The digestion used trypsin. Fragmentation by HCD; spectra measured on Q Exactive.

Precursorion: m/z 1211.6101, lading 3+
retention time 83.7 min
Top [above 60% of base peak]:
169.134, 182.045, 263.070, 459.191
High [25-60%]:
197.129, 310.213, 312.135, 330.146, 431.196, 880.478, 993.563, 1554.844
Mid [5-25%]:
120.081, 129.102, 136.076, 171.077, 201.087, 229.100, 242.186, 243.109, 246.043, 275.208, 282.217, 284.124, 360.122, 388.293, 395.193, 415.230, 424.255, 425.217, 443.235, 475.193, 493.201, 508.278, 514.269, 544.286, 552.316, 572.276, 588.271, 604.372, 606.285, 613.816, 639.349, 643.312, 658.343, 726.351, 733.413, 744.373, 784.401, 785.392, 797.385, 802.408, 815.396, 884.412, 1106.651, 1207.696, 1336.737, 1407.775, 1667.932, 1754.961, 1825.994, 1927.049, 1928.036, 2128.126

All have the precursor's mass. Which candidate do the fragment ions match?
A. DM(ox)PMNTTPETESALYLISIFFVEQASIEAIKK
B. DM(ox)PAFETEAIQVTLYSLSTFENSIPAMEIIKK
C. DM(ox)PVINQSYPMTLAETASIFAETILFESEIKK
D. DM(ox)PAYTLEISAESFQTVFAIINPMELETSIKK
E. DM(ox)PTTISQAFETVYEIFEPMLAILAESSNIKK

Candidate C: DM(ox)PVINQSYPMTLAETASIFAETILFESEIKK. Per candidate, the matched b and y ions number 5 for A, 4 for B, 19 for C, 4 for D and 4 for E.

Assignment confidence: almost certain, 99%
Fragment matches: {"275.208": "y2", "388.293": "y3", "604.372": "y5", "733.413": "y6", "880.478": "y7", "993.563": "y8", "1106.651": "y9", "1207.696": "y10", "1336.737": "y11", "1407.775": "y12", "1554.844": "y13", "1667.932": "y14", "1754.961": "y15", "1825.994": "y16", "1927.049": "y17", "263.070": "b2", "360.122": "b3", "459.191": "b4", "572.276": "b5", "129.102": "y1-H2O", "395.193": "b4-CH4SO", "508.278": "b5-CH4SO", "431.196": "a4", "310.213": "internal PVI", "330.146": "internal PMT", "424.255": "internal PVIN", "443.235": "internal PMTL", "514.269": "internal PMTLA", "552.316": "internal PVINQ", "639.349": "internal PVINQS", "643.312": "internal PMTLAE", "120.081": "immonium F", "136.076": "immonium Y"}